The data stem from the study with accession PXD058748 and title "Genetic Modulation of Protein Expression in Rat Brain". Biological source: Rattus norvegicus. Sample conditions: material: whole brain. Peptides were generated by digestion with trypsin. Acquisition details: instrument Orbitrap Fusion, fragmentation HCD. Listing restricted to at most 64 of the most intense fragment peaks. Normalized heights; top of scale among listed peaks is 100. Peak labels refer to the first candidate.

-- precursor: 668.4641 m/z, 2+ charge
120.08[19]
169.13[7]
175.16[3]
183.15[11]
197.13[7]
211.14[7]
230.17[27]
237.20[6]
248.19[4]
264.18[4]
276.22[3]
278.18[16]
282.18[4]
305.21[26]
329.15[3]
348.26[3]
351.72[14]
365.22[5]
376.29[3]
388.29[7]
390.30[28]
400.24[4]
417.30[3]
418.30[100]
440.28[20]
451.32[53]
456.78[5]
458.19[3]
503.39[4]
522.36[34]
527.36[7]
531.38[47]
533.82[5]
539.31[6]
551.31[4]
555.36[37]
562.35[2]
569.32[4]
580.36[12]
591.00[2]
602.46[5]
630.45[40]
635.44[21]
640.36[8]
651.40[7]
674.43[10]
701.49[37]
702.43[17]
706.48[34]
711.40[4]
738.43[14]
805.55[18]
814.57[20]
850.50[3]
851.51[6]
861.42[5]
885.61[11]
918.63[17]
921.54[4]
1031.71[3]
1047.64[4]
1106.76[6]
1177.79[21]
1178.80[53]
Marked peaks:
- y1, 451.32
- y2, 522.36
- y3, 635.44
- y4, 706.48
- y5, 805.55
- y6, 918.63
- b1, 418.30
- b2, 531.38
- b3, 630.45
- b4, 701.49
- b5, 814.57
- b6, 885.61
- a1, 390.30
- a2, 503.39
- a3, 602.46
- intact tag, 305.21
Plausible peptides:
1. [+304.2071]-LLVALAK[+304.2071]: 0.99
Modifications: a TMTpro tag on the N-terminus and a TMTpro tag on K7
Formula: C51[13C]14H116N10[15N]4O14
Calculated monoisotopic mass: 1334.9147 Da
Error: -0.8 ppm
Share of listed intensity explained: 53%
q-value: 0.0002
Neutral mass: 1334.914 Da
Residues whose order the peaks leave open: none